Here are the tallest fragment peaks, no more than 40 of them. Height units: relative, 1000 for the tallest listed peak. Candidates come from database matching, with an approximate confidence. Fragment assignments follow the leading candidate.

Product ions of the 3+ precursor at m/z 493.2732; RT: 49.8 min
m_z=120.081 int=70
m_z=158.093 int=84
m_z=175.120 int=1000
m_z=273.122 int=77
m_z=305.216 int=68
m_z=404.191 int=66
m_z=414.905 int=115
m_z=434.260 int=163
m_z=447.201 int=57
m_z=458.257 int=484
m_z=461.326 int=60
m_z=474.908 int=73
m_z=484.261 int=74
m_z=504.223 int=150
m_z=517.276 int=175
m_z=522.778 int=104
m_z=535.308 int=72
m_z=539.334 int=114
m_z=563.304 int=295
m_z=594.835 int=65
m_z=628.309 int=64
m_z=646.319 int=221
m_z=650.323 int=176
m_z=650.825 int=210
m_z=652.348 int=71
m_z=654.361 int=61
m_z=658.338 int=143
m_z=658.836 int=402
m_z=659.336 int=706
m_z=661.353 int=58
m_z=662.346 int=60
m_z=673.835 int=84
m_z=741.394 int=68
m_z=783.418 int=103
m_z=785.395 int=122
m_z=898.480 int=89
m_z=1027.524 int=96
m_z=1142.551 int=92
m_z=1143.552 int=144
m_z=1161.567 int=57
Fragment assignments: y1-NH3+ at 158.093 | y1+ at 175.120 | y2-NH3+ at 273.122 | whole tag at 305.216 | y3+ at 404.191 | b1+ at 434.260 | y7++ at 458.257 | y4+ at 517.276 | y8++ at 522.778 | a2+ at 535.308 | b2+ at 563.304 | b7++ at 594.835 | y5-H2O+ at 628.309 | y5+ at 646.319 | b8++ at 652.348 | y6-NH3+ at 785.395 | y7-NH3+ at 898.480 | y8-NH3+ at 1027.524
Assignment: (+304.21)-EELRELNDR (confident, 99%)
PTMs: a TMTpro tag on the N-terminus; Theoretical neutral mass: 1476.7857 Da; Error: +8.1 ppm; Explained intensity: 52%; Bonds covered: 7 of 8; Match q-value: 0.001

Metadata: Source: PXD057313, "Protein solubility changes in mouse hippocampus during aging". Organism: Mus musculus. Proteins were digested with trypsin. Measured on Orbitrap Exploris 480 (HCD).